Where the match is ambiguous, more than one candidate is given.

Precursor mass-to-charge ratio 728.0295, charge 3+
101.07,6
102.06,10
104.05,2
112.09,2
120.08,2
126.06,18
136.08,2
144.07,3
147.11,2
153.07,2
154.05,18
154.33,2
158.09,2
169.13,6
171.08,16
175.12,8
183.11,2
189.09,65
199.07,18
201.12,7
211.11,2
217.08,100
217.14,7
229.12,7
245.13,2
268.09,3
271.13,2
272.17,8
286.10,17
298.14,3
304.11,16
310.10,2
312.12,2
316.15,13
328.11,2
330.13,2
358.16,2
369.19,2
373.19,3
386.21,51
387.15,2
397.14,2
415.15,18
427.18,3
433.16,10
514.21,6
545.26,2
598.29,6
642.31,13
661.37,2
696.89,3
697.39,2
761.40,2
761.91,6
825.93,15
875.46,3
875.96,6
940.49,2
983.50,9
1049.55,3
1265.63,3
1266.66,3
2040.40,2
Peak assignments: 175.12 = y1 +R | 272.17 = y2 +P | 386.21 = y3 +N | 598.29 = y5 +PD | 661.37 = y12(2+) | 696.89 = y13(2+) +A | 761.40 = y14(2+) +E | 825.93 = y15(2+) +E | 875.46 = y16(2+) +V | 983.50 = y18(2+) +SE | 217.08 = b2 +SE | 304.11 = b3 +S | 433.16 = b4 +E | 158.09 = y1-17 | 369.19 = y3-17 | 1049.55 = y9-17 | 199.07 = b2-18 | 286.10 = b3-18 | 415.15 = b4-18 | 514.21 = b5-18 | 189.09 = a2 | 201.12 = int(EV-28) | 211.11 = int(EV-18) | 229.12 = int(EV) | 298.14 = int(SEV-18) | 312.12 = int(EEA-18) | 316.15 = int(SEV) | 330.13 = int(EEA) | 358.16 = int(EVE) | 101.07 = Q immonium | 102.06 = E immonium | 112.09 = R-17 immonium | 875.96 = y16(2+) iso1
Best match: SESEVEEAAAIIAQRPDNPR 99%
Formula: C90H148N28O35 | Bond coverage: 11 of 19 | From protein: Drebrin (DBN1, Q16643) | Protein's organism: Homo sapiens | Measured neutral mass: 2181.067 Da | Residues the ladder does not order: S1-E2, A9-R15, P16-D17

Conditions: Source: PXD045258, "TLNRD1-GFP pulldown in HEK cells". Source organism: Homo sapiens. Sample details: strain: HEK293T; material: cell lysate; genotype: transient expression of GFP-TLNRD1; treatment: GFP-TLNRD1 bait; medium: DMEM with 10% fetal bovine serum; extract: GFP-Trap pulldown. Proteolytic enzyme: trypsin. Spectra from Orbitrap Fusion Lumos, fragmentation method HCD.